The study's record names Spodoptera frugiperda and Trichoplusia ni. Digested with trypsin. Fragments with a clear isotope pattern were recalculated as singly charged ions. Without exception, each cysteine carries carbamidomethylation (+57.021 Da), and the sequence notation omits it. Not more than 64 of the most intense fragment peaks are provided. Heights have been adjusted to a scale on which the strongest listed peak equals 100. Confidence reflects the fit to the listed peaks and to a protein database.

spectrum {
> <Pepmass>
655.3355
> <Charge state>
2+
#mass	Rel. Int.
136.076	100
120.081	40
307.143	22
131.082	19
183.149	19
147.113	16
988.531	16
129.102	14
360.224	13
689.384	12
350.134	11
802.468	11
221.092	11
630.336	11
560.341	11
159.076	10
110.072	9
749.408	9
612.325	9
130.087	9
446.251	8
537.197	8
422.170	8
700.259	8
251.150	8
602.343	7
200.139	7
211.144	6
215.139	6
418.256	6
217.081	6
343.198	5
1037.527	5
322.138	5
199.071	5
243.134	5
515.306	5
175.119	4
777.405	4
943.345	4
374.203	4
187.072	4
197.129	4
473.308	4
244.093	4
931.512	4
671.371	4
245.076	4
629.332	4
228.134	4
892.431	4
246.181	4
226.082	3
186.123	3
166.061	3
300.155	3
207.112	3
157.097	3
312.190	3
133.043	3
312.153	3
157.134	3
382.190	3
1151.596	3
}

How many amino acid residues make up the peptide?
The peptide has 12 residues.

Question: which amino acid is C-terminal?
Lysine, symbol K.

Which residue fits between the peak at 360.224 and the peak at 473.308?
Observed 113.084, residue mass 113.084, matched to leucine or isoleucine (L/I).

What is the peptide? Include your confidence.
{"SAYGEIESINVK": "99%"}

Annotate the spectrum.
129.10 y1-H2O, 130.09 y1-NH3, 131.08 a2, 136.08 immonium Y, 147.11 y1, 159.08 b2, 187.07 int. GE, 199.07 int. ES-H2O, 200.14 int. IN-CO, 215.14 int. EI-CO, 217.08 int. ES, 221.09 int. YG, 228.13 int. IN, 243.13 int. EI, 246.18 y2, 300.16 int. GEI, 322.14 b3, 343.20 y3-NH3, 350.13 int. YGE, 360.22 y3, 473.31 y4, 560.34 y5, 671.37 y6-H2O, 689.38 y6, 802.47 y7, 931.51 y8, 988.53 y9, 1151.60 y10

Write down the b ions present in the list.
b2 and b3.

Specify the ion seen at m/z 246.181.
mz=246.181; ion=y2; description=the last 2 residues (VK), charge 1+